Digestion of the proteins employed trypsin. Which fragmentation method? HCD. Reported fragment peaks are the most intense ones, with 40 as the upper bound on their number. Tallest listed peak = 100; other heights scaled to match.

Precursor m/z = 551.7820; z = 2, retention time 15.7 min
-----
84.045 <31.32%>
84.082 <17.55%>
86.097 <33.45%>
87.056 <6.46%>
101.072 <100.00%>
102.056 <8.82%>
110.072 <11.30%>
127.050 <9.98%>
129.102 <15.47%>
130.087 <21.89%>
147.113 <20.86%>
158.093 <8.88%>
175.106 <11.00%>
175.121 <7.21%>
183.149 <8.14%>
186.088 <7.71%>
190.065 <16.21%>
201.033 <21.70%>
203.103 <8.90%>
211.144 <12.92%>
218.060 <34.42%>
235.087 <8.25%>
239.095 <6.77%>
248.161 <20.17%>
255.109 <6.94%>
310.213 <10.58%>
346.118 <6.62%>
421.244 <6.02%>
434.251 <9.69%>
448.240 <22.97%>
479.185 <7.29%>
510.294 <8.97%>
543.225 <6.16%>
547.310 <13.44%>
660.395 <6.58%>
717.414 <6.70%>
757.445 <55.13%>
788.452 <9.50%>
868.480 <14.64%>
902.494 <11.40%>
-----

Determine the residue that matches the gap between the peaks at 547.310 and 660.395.
Measured gap 113.085 versus residue mass 113.084: a match to leucine or isoleucine (L/I).

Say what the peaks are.
147.113 -> y1; 248.161 -> y2; 448.240 -> y4; 547.310 -> y5; 660.395 -> y6; 757.445 -> y7; 218.060 -> b2; 346.118 -> b3; 129.102 -> y1-H2O; 130.087 -> y1-NH3; 868.480 -> y8-NH3; 434.251 -> y8-H2O++; 190.065 -> a2; 183.149 -> internal-PL-CO; 211.144 -> internal-PL; 310.213 -> internal-PLV; 510.294 -> internal-PLVAE; 84.045 -> immonium E-H2O; 84.082 -> immonium K-NH3; 86.097 -> immonium L/I; 101.072 -> immonium Q; 102.056 -> immonium E

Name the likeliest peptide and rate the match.
GC[+57.0215]QPLVAETK - 0.99

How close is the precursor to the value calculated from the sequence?
The calculated value is m/z 551.7817, and the resulting error is +0.5 ppm.

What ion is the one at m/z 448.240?
The peak at m/z 448.240 is the ion y4, which here means the last 4 residues (AETK), charge 1+.